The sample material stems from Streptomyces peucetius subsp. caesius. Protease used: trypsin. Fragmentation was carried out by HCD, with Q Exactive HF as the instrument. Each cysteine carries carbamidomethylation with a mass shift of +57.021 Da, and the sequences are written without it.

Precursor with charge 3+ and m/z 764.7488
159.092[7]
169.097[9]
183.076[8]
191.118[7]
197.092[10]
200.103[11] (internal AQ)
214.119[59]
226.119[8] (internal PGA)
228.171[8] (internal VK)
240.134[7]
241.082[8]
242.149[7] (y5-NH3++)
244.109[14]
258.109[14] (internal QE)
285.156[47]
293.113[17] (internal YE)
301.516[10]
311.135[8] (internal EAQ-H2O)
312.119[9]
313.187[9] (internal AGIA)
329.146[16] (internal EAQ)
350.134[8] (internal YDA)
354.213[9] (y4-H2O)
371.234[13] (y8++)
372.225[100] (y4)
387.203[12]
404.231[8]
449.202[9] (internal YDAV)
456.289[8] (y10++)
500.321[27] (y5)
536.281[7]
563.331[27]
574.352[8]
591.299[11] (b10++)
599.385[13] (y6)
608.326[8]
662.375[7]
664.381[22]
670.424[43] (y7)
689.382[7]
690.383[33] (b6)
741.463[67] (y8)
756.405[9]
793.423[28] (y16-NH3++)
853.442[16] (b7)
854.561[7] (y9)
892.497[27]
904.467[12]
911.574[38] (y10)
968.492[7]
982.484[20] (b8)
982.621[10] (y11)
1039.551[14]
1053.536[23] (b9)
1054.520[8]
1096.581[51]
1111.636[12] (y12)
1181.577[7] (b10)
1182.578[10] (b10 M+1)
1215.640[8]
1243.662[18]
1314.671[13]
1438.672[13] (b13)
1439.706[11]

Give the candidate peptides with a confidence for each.
1) KIYDAVYEAQEAGIAAVKPGAK 99%

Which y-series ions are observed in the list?
y4, y5, y6, y7, y8, y9, y10, y11 and y12.

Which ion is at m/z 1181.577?
m/z 1181.577 is due to b10, that is, the first 10 residues (KIYDAVYEAQ), charge 1+.

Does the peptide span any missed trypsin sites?
1, namely after K1.

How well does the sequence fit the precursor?
Calc. m/z 764.7460, error +3.7 ppm.